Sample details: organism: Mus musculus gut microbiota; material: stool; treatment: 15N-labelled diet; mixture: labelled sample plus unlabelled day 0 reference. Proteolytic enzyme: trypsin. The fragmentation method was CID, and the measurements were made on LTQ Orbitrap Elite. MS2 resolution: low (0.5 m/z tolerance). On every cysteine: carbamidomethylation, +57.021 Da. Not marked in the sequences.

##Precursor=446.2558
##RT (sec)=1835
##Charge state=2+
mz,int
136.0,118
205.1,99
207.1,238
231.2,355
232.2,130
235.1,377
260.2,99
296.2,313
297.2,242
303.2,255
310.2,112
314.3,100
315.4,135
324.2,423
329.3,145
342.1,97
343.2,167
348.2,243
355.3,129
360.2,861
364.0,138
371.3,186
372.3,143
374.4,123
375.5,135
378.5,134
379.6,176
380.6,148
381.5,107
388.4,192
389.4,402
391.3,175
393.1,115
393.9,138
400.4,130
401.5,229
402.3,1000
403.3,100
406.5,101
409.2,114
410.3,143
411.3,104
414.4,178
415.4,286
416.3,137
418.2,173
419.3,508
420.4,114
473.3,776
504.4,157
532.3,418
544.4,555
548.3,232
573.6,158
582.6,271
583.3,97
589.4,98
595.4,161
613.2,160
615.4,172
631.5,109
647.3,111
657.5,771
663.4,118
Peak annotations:
ion	m/z
y4	360.2
y5	473.3
y7	657.5
y6	544.4
b4	419.3
b5	532.3
b2	235.1
y3	303.2
b3	348.2
a2	207.1
y4-NH3	343.2
b4 iso1	420.4
b6	589.4
Peptide: YALAIGGAR
Est. probability: 99%
Competing matches: none close
Chemical formula: C40H66N12O11; Explained intensity: 37%; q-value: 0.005; Precursor neutral mass: 890.497 Da; Cleavage: one end was not made by the enzyme; Order not shown by the fragments: Y1-A2, G7-R9